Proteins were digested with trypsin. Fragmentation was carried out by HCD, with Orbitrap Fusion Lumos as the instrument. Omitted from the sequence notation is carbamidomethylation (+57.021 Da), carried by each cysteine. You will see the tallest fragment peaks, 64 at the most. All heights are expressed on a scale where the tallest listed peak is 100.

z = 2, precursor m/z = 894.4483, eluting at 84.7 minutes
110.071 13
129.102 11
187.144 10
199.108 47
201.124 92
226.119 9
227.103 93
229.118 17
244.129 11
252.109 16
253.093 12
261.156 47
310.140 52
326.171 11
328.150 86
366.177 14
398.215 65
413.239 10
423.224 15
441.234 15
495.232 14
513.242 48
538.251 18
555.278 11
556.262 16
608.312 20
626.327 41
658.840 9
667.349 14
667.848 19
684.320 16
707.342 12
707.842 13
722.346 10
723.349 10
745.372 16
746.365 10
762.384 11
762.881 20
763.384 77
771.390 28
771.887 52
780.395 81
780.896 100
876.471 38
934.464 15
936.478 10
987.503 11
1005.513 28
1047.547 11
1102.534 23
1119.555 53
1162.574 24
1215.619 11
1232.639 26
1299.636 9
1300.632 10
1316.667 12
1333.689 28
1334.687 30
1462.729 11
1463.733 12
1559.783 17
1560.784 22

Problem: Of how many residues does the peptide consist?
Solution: The peptide is 15 residues long.

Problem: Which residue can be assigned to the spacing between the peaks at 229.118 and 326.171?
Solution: A gap of 97.053 fits proline (P), residue mass 97.053.

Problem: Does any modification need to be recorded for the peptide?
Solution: None to report.

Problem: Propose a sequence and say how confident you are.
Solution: DLPETLNELHLDHNK, confident, 99%

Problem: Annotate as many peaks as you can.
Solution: y2 261.156 | y3 398.215 | y4 513.242 | y5 626.327 | y6 763.384 | y7 876.471 | y8 1005.513 | y9 1119.555 | y10 1232.639 | y11 1333.689 | y11++ 667.349 | y12 1462.729 | y13 1559.783 | y13++ 780.395 | b2 229.118 | b3 326.171 | b5 556.262 | b10 1162.574 | y1-H2O 129.102 | y2-NH3 244.129 | y4-H2O 495.232 | y5-H2O 608.312 | y6-H2O 745.372 | y6-NH3 746.365 | y8-H2O 987.503 | y9-NH3 1102.534 | y10-NH3 1215.619 | y11-NH3 1316.667 | y11-NH3++ 658.840 | y12-NH3++ 723.349 | y13-H2O++ 771.390 | y13-NH3++ 771.887 | b5-H2O 538.251 | a2 201.124 | internal PE-CO 199.108 | internal PE 227.103 | internal HN 252.109 | internal DH 253.093 | internal PET-H2O 310.140 | internal PET 328.150 | internal HLD 366.177 | internal LPET 441.234 | internal PETLN 555.278 | internal PETLNE 684.320 | immonium H 110.071 | y11++ isotope 667.848 | y13++ isotope 780.896 | y11 isotope 1334.687 | y12 isotope 1463.733 | y13 isotope 1560.784

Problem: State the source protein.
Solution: Biglycan (BGN, P21810), residues 226 to 240.

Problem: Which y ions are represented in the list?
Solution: y2, y3, y4, y5, y6, y7, y8, y9, y10, y11, y12 and y13.

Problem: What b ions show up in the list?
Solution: b2, b3, b5 and b10.

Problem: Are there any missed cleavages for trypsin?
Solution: No missed cleavages.